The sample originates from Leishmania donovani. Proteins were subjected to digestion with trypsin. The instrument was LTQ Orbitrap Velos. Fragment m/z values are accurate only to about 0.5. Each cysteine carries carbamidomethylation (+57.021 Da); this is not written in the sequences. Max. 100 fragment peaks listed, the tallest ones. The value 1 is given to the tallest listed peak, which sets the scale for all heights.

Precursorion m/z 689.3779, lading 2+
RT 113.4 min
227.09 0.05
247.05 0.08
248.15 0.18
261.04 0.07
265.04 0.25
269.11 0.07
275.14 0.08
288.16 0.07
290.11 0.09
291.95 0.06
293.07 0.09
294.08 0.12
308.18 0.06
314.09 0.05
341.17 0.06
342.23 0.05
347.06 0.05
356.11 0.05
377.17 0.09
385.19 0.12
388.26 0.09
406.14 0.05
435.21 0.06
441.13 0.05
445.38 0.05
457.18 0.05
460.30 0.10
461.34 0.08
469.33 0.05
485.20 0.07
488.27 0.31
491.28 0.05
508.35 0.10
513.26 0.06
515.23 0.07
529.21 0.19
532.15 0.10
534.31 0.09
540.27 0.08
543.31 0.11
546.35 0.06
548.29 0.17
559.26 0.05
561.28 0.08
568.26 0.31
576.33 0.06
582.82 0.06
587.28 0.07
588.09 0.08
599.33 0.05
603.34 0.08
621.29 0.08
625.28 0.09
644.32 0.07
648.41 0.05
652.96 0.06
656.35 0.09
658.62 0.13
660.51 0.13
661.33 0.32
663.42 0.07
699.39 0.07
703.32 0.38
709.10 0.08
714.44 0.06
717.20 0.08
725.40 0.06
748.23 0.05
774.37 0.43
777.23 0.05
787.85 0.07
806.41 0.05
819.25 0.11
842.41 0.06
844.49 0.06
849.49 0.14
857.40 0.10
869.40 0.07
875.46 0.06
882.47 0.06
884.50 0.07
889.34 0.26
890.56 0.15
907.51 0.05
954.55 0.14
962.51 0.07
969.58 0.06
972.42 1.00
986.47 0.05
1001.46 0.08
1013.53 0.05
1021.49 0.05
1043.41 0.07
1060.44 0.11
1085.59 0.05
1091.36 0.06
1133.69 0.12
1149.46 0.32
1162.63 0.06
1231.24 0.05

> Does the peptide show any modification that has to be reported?
No reportable modification.

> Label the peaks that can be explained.
972.42 y8, 774.37 y6, 661.33 y5, 265.04 a2, 248.15 y2, 548.29 y4, 954.55 y8-H2O, 385.19 y3, 543.31 y9++, 534.31 y9-H2O++, 293.07 b2, 625.28 y10++, 275.14 b2-H2O, 699.39 b6-H2O, 485.20 b4-H2O, 644.32 y5-NH3, 875.46 y7, 1085.59 y9, 406.14 b3

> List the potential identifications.
  EYLPTIIYHTK (confidence 99%)

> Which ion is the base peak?
The peak at m/z 972.42 is the ion y8, which here means the last 8 residues (PTIIYHTK), charge 1+.

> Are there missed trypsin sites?
No missed cleavages.

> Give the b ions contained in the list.
b2 and b3.